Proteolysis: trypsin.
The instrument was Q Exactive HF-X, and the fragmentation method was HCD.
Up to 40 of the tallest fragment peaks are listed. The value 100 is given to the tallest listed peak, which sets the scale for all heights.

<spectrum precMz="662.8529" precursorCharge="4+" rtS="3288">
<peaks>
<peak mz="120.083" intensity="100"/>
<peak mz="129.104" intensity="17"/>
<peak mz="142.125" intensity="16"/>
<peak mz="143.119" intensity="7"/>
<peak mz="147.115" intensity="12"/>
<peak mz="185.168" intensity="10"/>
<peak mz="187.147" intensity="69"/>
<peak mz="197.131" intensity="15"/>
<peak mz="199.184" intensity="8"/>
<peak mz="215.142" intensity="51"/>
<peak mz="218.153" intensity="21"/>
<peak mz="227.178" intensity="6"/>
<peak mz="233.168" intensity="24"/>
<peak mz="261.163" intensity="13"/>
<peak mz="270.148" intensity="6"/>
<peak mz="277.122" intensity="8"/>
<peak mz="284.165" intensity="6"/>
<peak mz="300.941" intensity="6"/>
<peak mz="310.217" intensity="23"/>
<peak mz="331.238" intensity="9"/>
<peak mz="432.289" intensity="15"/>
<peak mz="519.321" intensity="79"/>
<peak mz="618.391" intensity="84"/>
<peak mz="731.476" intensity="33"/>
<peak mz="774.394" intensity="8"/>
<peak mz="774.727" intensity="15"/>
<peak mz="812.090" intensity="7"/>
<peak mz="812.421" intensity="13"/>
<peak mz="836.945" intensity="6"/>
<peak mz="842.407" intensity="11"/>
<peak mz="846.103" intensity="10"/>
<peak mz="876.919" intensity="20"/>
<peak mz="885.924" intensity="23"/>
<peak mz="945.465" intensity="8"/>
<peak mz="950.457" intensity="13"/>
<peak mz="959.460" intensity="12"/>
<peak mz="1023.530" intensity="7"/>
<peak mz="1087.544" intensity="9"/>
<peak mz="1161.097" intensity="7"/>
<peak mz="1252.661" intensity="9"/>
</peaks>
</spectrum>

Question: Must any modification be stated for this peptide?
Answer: No, none to report.

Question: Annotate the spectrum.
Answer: y1 +K 147.115, y2 +A 218.153, y3 +L 331.238, y4 +T 432.289, y5 +S 519.321, y6 +V 618.391, y7 +L 731.476, y12 1252.661, y16++ 836.945, y20++ 1087.544, y21+++ +F 774.394, y22+++ +L 812.090, b2 +IT 215.142, b15++ 842.407, b16++ +S 885.924, b17++ +F 959.460, y1-H2O 129.104, b2-H2O 197.131, b3-H2O 310.217, b16-H2O++ 876.919, b17-H2O++ 950.457, a2 187.147, int LF-CO 233.168, int LF 261.163, int FE 277.122, imm F 120.083, y21+++ iso1 774.727, y22+++ iso1 812.421

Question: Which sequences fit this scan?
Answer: ITLFEDEKPSHVDGDSFLVSTLAK, probability 0.99

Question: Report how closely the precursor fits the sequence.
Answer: m/z (calc) = 662.8418; error = +16.7 ppm.